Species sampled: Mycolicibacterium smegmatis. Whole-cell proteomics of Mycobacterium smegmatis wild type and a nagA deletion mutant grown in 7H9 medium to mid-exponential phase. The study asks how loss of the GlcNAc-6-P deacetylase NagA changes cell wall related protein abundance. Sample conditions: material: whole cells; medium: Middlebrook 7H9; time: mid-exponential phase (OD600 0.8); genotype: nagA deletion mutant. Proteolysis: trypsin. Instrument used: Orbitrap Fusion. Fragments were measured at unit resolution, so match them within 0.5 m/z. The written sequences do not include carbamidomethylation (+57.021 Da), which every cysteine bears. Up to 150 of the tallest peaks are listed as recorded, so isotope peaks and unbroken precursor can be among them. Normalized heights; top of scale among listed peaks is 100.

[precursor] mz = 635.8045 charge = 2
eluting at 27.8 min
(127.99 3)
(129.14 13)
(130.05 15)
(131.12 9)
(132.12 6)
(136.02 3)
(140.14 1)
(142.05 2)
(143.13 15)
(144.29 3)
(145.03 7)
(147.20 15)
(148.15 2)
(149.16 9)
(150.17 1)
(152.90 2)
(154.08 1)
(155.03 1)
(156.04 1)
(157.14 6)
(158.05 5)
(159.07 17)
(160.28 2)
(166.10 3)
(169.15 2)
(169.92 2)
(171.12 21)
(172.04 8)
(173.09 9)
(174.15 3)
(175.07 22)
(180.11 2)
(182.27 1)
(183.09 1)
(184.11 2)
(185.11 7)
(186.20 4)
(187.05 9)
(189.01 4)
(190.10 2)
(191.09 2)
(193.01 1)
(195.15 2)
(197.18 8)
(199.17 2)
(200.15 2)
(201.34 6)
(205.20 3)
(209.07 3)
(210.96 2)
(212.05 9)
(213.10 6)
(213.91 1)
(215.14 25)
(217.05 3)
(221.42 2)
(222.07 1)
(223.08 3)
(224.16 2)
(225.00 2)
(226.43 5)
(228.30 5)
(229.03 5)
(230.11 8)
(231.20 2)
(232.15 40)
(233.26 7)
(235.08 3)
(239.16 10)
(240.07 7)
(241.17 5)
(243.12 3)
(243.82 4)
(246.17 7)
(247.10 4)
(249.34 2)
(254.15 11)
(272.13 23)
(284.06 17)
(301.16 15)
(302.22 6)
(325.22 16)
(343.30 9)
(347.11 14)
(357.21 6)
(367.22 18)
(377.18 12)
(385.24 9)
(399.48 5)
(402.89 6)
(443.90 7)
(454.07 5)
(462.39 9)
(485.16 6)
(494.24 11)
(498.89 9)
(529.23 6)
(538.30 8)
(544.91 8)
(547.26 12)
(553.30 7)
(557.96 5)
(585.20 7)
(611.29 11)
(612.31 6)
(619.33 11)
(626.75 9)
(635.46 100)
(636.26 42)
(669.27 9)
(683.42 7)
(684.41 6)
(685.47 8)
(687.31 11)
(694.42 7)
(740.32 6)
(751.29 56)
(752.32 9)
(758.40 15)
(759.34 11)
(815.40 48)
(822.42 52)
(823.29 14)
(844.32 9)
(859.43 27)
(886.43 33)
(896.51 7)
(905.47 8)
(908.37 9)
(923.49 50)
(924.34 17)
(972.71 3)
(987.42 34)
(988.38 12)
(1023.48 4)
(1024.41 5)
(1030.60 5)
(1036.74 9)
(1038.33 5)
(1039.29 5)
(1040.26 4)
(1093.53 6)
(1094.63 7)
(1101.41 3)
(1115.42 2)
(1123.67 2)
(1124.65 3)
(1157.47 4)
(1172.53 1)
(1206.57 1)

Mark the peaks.
y1 at 147.20, y3 at 377.18, y5 at 611.29, y6 at 758.40, y7 at 815.40, y8 at 886.43, y8(2+) at 443.90, y9 at 987.42, y9(2+) at 494.24, b2 at 171.12, b4 at 385.24, b11 at 1124.65, y1-18 at 129.14, y6-18 at 740.32, b4-18 at 367.22, a2 at 143.13, y5 iso1 at 612.31, y9 iso1 at 988.38

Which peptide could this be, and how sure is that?
LGITAGM(+15.99)SM(+15.99)TEK (99%)

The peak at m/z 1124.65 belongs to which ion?
The peak at m/z 1124.65 comes from b11, that is, the first 11 residues (LGITAGMSMTE), charge 1+.

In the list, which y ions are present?
y1, y3, y5, y6, y7, y8 and y9.